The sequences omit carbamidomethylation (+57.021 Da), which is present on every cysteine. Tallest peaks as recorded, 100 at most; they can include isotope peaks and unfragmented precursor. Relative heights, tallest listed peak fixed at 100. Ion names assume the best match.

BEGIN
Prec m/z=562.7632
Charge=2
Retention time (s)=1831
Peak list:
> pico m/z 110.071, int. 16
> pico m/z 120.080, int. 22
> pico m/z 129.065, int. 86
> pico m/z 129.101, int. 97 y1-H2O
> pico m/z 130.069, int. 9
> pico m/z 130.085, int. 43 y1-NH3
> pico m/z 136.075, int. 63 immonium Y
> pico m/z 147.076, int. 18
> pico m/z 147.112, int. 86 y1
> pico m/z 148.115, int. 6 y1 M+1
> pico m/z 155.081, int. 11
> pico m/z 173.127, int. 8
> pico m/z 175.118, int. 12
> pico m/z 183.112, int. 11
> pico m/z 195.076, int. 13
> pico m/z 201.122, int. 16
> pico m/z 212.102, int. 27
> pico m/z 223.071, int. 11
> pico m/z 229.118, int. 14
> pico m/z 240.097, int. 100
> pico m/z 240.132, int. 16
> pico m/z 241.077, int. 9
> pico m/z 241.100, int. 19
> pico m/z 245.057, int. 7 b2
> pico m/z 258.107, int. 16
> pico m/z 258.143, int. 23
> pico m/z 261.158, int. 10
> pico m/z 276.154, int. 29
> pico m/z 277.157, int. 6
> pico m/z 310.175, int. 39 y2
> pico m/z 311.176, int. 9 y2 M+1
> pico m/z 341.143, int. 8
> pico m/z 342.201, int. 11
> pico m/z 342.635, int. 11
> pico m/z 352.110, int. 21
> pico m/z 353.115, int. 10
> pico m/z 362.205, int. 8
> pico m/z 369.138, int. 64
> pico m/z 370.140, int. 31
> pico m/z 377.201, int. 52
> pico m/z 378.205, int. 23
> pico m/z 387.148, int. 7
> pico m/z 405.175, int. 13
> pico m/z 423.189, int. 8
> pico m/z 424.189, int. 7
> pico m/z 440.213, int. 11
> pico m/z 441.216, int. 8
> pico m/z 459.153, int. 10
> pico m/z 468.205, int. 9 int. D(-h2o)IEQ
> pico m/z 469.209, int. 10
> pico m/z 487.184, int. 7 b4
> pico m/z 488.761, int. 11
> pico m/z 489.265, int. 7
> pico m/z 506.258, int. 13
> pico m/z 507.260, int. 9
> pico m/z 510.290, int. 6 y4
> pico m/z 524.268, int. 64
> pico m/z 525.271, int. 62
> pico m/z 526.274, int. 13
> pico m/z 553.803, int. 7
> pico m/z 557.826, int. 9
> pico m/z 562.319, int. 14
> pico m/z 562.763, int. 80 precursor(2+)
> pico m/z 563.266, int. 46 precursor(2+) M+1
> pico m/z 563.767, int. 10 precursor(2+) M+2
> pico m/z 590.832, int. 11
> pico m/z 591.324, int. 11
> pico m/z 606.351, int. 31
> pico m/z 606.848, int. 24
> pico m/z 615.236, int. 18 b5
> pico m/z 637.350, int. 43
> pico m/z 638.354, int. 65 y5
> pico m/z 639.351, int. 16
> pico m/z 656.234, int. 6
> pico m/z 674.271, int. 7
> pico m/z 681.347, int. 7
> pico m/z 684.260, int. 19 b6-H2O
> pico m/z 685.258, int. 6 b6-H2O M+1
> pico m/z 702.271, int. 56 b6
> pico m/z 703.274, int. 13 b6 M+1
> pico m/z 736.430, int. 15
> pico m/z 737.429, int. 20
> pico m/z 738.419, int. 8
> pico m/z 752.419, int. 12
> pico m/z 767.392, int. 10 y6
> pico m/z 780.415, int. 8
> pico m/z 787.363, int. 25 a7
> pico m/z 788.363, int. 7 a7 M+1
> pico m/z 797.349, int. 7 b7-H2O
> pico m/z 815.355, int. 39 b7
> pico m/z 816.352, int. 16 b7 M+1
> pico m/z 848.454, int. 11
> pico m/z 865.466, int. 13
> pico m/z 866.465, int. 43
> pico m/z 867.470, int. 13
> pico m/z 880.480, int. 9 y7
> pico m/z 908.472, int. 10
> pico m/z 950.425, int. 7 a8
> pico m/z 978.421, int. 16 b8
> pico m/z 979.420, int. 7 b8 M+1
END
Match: M(ox)D(-h2o)IEQSLYK
Probability: 90%
Alternative assignments: none found
Modifications: oxidation on M1 and dehydration on D2 | Calculated mass: 1123.5220 Da | Matched intensity: 38% | Cleavages seen: 7 of 8 | Species: Homo sapiens | Measured neutral mass: 1123.512 Da | Order not shown by the fragments: M1-D2

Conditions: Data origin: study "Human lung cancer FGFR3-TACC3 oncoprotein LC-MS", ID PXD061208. The sample originates from Homo sapiens. Conditions of this sample: strain: A549; material: cell lysate immunoprecipitate; extract: anti-FLAG immunoprecipitation. Protease used: trypsin. Setup: Orbitrap Exploris 480, HCD.